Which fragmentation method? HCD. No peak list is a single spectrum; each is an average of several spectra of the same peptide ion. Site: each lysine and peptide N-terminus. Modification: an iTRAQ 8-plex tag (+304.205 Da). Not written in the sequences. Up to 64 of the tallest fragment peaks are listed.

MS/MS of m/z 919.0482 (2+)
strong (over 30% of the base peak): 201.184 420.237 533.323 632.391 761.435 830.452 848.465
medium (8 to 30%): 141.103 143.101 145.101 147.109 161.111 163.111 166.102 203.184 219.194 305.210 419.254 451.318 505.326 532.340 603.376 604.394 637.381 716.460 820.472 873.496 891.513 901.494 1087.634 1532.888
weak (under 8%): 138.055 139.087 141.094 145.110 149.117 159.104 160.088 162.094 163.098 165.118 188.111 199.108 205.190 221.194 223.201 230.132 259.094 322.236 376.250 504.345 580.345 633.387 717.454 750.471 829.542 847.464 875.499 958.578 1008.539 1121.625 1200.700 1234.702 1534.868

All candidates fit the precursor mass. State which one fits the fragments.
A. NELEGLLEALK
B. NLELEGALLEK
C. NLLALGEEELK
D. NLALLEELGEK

D, i.e. NLALLEELGEK.

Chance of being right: 99%
Fragment assignments:
| m/z | ion |
|---|---|
| 305.210 | tag ion |
| 419.254 | b1 |
| 451.318 | y1 |
| 504.345 | a2 |
| 532.340 | b2 |
| 580.345 | y2 |
| 603.376 | b3 |
| 637.381 | y3 |
| 716.460 | b4 |
| 717.454 | b4 isotope |
| 750.471 | y4 |
| 829.542 | b5 |
| 958.578 | b6 |
| 1008.539 | y6 |
| 1087.634 | b7 |
| 1121.625 | y7 |
| 1200.700 | b8 |
| 1234.702 | y8 |